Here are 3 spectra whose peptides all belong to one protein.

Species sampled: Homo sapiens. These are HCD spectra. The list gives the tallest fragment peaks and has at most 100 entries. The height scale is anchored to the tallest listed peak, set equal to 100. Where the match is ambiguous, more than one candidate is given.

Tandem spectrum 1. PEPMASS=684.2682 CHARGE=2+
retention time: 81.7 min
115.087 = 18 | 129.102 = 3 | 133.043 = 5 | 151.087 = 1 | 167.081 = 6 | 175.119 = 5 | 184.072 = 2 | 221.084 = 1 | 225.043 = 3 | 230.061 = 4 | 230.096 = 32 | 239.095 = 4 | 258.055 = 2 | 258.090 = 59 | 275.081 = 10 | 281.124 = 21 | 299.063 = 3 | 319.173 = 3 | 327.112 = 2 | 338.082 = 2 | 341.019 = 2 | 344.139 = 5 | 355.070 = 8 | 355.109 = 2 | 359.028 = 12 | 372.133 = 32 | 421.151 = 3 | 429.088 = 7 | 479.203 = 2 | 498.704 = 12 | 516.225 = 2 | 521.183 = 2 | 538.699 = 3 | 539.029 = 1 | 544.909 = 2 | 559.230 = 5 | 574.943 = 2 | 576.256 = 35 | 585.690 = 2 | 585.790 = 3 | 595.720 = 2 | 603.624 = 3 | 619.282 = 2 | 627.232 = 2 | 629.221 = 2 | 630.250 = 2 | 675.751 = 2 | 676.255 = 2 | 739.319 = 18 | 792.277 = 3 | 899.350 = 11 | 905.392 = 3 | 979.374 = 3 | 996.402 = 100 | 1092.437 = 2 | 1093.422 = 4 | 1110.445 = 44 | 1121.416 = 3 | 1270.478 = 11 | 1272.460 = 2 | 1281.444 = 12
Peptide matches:
1. PC[Carbamidomethyl]NPC[Carbamidomethyl]YPC[Carbamidomethyl]GSR: 99%
Ions assigned: y1 at 175.119, y3 at 319.173, y4 at 479.203, y5 at 576.256, y6 at 739.319, y7 at 899.350, y8 at 996.402, y8++ at 498.704, y9 at 1110.445, y10 at 1270.478, b2 at 258.090, b3 at 372.133, b5 at 629.221, b6 at 792.277, y5-NH3 at 559.230, y8-NH3 at 979.374, y9-H2O at 1092.437, y9-NH3 at 1093.422, y10-NH3++ at 627.232, b3-NH3 at 355.109, a2 at 230.096, a3 at 344.139, precursor-NH3++ at 675.751, int C[Carbamidomethyl]N at 275.081, int PC[Carbamidomethyl]Y at 421.151, immonium C(cam) at 133.043, precursor-NH3++ isotope at 676.255

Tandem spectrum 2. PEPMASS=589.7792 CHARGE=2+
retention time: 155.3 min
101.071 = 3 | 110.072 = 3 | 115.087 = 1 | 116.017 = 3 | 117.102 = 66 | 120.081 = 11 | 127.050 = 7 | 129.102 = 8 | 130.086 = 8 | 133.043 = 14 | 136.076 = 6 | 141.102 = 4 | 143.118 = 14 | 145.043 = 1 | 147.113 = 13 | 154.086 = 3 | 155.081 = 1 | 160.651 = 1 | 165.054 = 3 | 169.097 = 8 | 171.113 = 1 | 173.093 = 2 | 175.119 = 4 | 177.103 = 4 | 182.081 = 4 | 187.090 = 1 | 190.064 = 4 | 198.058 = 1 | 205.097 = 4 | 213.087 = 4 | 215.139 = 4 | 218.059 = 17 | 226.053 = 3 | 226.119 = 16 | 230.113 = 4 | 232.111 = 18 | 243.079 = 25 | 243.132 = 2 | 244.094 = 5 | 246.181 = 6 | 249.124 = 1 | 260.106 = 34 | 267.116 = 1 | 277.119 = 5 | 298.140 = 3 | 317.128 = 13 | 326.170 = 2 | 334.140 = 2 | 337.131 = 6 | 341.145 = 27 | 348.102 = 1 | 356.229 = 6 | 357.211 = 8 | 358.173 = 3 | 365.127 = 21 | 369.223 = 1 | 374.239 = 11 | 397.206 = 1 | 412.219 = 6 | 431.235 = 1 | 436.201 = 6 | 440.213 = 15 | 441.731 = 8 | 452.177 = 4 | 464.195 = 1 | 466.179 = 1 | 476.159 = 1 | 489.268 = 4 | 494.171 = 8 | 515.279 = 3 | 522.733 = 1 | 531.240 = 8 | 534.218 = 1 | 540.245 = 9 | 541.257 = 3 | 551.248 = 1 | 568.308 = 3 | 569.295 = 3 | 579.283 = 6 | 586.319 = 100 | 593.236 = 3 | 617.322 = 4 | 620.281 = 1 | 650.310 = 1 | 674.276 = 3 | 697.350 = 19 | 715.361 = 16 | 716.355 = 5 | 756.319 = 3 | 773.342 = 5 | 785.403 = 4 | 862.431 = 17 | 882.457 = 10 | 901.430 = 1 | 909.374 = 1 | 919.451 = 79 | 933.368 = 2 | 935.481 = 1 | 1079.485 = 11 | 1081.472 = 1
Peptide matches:
1. VC[Carbamidomethyl]GFEPDQVK: 99%
Ions assigned: y1 at 147.113, y2 at 246.181, y3 at 374.239, y4 at 489.268, y5 at 586.319, y6 at 715.361, y7 at 862.431, y8 at 919.451, y9 at 1079.485, y9++ at 540.245, b2 at 260.106, b3 at 317.128, b4 at 464.195, b5 at 593.236, b8 at 933.368, y1-H2O at 129.102, y1-NH3 at 130.086, y3-H2O at 356.229, y3-NH3 at 357.211, y5-H2O at 568.308, y5-NH3 at 569.295, y6-H2O at 697.350, y9-H2O++ at 531.240, a2 at 232.111, a4 at 436.201, int GF-CO at 177.103, int C[Carbamidomethyl]G-CO at 190.064, int GF at 205.097, int PD at 213.087, int C[Carbamidomethyl]G at 218.059, int DQ at 244.094, int FE-CO at 249.124, int FE at 277.119, int GFE at 334.140, int PDQ at 341.145, int C[Carbamidomethyl]GF at 365.127, int PDQV at 440.213, int C[Carbamidomethyl]GFE at 494.171, immonium Q at 101.071, immonium F at 120.081, immonium C(cam) at 133.043

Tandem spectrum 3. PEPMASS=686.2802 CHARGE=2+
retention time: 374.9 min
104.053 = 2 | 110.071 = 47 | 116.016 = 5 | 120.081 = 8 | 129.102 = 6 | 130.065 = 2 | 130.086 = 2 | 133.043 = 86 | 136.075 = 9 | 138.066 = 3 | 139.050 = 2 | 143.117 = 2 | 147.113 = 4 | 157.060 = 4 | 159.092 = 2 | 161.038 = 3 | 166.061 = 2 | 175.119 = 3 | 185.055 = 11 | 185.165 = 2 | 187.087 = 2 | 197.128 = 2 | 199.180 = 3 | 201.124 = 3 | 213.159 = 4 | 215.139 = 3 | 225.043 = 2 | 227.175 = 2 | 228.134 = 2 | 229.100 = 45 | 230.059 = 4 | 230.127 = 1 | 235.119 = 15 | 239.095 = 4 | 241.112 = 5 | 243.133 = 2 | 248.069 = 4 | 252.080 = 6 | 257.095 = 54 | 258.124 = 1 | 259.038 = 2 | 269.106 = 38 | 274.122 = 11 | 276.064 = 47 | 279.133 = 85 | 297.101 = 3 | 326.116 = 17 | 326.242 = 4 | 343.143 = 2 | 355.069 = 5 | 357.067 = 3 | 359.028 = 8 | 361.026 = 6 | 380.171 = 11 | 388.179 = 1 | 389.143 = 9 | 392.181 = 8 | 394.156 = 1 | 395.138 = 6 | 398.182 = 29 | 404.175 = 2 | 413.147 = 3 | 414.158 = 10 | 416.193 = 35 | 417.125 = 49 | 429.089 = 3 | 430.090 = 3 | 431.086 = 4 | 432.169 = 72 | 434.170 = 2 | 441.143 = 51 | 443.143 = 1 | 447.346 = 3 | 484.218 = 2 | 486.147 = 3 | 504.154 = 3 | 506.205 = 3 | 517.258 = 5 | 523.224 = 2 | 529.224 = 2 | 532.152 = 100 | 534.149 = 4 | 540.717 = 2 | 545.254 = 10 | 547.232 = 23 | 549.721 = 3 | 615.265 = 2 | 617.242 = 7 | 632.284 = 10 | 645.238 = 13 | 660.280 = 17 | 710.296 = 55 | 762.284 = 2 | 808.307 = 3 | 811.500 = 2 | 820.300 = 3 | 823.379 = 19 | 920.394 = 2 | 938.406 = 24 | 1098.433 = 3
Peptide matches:
1. C[Carbamidomethyl]LC[Carbamidomethyl]DLYMHPY: 99%
Ions assigned: y2 at 279.133, y3 at 416.193, y4 at 547.232, y5 at 710.296, y6 at 823.379, y7 at 938.406, y8 at 1098.433, y8++ at 549.721, b2 at 274.122, y3-H2O at 398.182, y4-H2O at 529.224, y7-H2O at 920.394, y8-H2O++ at 540.717, a1 at 133.043, int DLY at 392.181, int YMH at 432.169, int DLYM at 523.224, int LYMH at 545.254, immonium M at 104.053, immonium H at 110.071, immonium Y at 136.075

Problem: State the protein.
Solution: Outer dense fiber protein 1 (ODF1, Q14990).

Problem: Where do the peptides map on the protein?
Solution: CLCDLYMHPY (35-44), VCGFEPDQVK (131-140), PCNPCYPCGSR (232-242).

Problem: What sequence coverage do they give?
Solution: 31 of 250 amino acid residues (12%).